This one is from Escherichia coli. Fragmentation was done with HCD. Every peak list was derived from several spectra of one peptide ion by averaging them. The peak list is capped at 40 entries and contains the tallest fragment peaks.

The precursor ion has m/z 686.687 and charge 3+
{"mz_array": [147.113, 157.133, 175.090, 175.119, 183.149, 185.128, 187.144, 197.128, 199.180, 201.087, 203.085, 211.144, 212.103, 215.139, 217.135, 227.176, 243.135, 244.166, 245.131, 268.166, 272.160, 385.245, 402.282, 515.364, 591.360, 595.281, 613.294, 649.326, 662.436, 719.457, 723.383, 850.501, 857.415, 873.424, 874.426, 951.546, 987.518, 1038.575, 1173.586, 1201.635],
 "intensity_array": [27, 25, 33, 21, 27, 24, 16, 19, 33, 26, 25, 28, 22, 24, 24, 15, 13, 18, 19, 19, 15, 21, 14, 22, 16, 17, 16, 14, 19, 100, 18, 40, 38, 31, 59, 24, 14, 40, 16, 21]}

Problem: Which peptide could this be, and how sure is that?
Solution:
* LPNNSSPFYSTMGFLVRK (confidence 99%)

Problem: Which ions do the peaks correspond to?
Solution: y1 (147.113) | a2 (183.149) | b2 (211.144) | internal PN (212.103) | internal PF-28 (217.135) | internal PF (245.131) | y3 (402.282) | y4 (515.364) | b6-18 (595.281) | b6 (613.294) | y5 (662.436) | y6 (719.457) | y12^2 (723.383) | y7 (850.501) | b8 (857.415) | y8 (951.546) | y9 (1038.575) | y10 (1201.635)